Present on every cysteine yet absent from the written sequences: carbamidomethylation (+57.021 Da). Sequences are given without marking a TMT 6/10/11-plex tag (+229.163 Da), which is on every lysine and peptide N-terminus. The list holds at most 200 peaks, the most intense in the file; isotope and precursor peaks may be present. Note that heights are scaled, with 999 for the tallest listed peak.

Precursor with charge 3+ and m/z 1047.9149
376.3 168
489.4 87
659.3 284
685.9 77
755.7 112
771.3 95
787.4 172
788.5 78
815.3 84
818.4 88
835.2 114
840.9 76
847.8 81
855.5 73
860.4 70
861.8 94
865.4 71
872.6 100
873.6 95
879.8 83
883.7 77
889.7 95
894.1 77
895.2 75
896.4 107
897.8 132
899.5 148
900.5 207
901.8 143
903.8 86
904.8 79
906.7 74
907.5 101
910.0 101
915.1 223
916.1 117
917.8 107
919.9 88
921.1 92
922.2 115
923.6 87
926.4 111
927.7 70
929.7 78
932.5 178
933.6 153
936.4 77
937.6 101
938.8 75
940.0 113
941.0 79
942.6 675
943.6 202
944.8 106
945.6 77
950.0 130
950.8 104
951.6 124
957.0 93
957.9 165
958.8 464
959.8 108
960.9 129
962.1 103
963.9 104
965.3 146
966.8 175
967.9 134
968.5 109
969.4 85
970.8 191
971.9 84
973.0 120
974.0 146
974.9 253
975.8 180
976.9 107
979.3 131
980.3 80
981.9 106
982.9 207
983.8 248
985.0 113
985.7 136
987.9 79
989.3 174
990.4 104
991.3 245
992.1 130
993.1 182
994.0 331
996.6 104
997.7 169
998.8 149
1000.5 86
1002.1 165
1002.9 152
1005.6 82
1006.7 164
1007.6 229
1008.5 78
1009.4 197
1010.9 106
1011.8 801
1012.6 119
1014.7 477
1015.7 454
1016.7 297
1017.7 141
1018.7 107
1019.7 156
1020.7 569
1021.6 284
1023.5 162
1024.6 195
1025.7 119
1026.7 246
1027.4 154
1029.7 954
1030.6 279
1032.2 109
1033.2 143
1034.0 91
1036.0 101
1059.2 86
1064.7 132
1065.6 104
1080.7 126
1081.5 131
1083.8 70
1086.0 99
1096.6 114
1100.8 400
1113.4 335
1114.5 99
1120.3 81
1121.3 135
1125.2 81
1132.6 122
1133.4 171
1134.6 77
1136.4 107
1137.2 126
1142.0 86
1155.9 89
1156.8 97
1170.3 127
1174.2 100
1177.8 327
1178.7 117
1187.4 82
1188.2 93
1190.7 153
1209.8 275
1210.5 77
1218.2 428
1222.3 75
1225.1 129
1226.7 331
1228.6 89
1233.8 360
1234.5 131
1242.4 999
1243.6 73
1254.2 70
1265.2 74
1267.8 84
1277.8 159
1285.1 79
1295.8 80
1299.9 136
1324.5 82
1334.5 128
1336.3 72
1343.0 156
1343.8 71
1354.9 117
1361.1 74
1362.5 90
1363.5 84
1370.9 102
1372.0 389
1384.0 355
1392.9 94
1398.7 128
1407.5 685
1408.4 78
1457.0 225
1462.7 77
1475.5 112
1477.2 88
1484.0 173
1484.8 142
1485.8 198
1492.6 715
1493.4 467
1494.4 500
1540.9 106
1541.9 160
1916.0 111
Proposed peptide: VAGSDQLNVISCQGLSQGRPGISLVK
How sure: secure
Chemical formula: C129[13C]8H235N37[15N]2O42S; Calculated mass: 3140.7382 Da; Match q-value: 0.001; Protein: Collagen alpha-1(VI) chain (Col6a1, Q04857); Residues: 762-787; Neutral mass: 3140.723 Da; Residues whose order the peaks leave open: G3-S4, V9-I10, S11-C12, S16-Q17, G18-R19, P20-G21, I22-S23, L24-V25
Annotation: 376.3: y1, 659.3: b5, 685.9: y11(2+), 771.3: y13(2+), 787.4: b6, 835.2: y14(2+), 900.5: b7, 915.1: y15(2+) or y24(3+), 938.8: y25(3+), 942.6: y7, 943.6: y7 M+1, 958.8: y16(2+), 994.0: b17(2+), 1014.7: b8 or y17(2+), 1064.7: y18(2+), 1080.7: y8-H2O, 1100.8: b19(2+), 1155.9: y9, 1177.8: b21(2+), 1226.7: b10, 1242.4: y21(2+), 1277.8: b23(2+), 1295.8: b11-H2O, 1299.9: y22(2+), 1334.5: b24(2+) or y23-H2O(2+), 1370.9: y11, 1372.0: y24(2+), 1384.0: b25(2+), 1407.5: y25(2+), 1484.0: y12, 1484.8: y12 M+1, 1540.9: y13, 1916.0: y16

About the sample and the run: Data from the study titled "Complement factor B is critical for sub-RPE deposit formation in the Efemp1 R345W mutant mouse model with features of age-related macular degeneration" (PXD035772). Taxonomy: Mus musculus. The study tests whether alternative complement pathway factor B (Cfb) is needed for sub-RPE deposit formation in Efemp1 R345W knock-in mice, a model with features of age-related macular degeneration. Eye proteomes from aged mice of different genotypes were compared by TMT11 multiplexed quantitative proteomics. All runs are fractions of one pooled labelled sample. The proteins were cleaved with trypsin. Run on Orbitrap Fusion Lumos, fragmented with CID. Fragment masses are of low resolution, good to about 0.5 m/z.